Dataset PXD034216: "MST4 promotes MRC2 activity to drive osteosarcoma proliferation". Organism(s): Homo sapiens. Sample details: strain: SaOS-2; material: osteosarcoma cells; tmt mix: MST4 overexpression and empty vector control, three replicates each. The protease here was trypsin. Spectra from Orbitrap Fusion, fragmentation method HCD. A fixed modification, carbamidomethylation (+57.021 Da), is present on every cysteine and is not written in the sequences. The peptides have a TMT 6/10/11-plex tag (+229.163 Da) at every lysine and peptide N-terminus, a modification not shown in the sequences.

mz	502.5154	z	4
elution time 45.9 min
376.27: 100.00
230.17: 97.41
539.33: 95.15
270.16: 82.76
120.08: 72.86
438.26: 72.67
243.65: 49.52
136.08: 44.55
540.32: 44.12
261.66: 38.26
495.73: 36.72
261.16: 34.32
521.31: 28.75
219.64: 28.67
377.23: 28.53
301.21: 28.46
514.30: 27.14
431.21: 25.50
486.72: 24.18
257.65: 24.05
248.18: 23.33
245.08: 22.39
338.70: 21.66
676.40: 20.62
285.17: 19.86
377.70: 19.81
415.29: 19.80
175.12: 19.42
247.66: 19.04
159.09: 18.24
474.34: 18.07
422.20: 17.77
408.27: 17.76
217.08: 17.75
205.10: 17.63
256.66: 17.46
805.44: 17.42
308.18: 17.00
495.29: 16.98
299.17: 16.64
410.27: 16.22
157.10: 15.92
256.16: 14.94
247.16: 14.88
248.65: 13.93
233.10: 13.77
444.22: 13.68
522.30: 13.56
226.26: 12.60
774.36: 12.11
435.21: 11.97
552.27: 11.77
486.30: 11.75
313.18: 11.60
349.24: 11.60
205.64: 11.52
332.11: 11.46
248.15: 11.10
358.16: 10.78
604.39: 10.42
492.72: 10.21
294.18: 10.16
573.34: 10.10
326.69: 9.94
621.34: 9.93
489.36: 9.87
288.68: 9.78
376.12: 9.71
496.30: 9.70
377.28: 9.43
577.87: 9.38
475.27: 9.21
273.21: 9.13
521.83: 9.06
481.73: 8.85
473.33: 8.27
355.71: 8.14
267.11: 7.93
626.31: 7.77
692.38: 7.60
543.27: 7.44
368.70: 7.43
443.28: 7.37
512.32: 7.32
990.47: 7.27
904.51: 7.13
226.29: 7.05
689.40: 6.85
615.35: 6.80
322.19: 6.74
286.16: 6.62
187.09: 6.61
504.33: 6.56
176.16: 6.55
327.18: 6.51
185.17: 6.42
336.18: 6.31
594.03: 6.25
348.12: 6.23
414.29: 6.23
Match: FHTMDELVEHYK
Estimated confidence: confident
Runners-up: none in contention
Modifications: only the fixed ones | Elemental formula: C86[13C]8H141N19[15N]2O25S | Mass error: -0.6 ppm | Matched intensity: 42% | Source protein: Cytoplasmic protein NCK2 (NCK2, O43639) | Residues: 349-360
Peaks accounted for: 376.27: y1, 539.33: y2, 676.40: y3, 338.70: y3²⁺, 805.44: y4, 904.51: y5, 377.23: b1, 514.30: b2, 257.65: b2²⁺, 308.18: b3²⁺, 431.21: b5²⁺, 495.73: b6²⁺, 552.27: b7²⁺, 261.66: y2-NH3²⁺, 248.65: b2-H2O²⁺, 299.17: b3-H2O²⁺, 422.20: b5-H2O²⁺, 486.72: b6-H2O²⁺, 543.27: b7-H2O²⁺, 349.24: a1, 486.30: a2, 348.12: internal-TMD, 358.16: internal-DEL, 376.12: internal-MDE, 120.08: imm F, 136.08: imm Y, 230.17: tag ion